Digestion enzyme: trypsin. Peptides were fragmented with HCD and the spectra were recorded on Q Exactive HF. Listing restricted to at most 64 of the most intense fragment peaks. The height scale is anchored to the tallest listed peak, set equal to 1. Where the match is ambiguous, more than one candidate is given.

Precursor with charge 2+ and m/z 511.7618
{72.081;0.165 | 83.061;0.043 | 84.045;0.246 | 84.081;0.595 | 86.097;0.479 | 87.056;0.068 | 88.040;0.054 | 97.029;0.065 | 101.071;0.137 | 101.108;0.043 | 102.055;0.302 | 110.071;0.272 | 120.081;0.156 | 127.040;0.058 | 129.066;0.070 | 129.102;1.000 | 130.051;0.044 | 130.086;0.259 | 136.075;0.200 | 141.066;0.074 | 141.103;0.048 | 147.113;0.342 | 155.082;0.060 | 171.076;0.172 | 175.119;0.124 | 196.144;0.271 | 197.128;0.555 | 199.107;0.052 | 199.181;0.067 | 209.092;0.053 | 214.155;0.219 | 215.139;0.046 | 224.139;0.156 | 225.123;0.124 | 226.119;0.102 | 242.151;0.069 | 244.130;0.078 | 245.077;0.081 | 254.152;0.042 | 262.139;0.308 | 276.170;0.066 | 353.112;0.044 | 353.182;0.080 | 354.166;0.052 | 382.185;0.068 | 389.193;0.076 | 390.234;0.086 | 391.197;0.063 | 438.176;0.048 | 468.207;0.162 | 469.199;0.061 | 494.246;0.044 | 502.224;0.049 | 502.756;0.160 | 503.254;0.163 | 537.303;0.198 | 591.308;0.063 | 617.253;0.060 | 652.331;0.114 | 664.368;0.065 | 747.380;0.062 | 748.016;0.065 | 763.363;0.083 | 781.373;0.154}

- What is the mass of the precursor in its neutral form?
  1021.509 Da, found by subtracting 1.00728 from the m/z and multiplying the difference by 2.

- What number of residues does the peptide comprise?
  The peptide is 8 residues long.

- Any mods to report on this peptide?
  None to report.

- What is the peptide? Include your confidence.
  #1 QLEDFKDK (prob. 0.99)

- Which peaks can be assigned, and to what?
  147.11 → y1
262.14 → y2
390.23 → y3
537.30 → y4
652.33 → y5
781.37 → y6
242.15 → b2
129.10 → y1-H2O
130.09 → y1-NH3
244.13 → y2-H2O
763.36 → y6-H2O
382.19 → y6-H2O²⁺
224.14 → b2-H2O
225.12 → b2-NH3
353.18 → b3-H2O
354.17 → b3-NH3
468.21 → b4-H2O
469.20 → b4-NH3
101.07 → a1
214.16 → a2
502.76 → parent-H2O²⁺
503.25 → parent-NH3²⁺
245.08 → int ED
276.17 → int FK
391.20 → int DFK
84.05 → immonium E-H2O
84.08 → immonium K-NH3
86.10 → immonium L/I
88.04 → immonium D
101.11 → immonium K
102.06 → immonium E
120.08 → immonium F

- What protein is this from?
  Heat shock protein 70 (PF3D7_1134000, Q8II24), residues 583 to 590.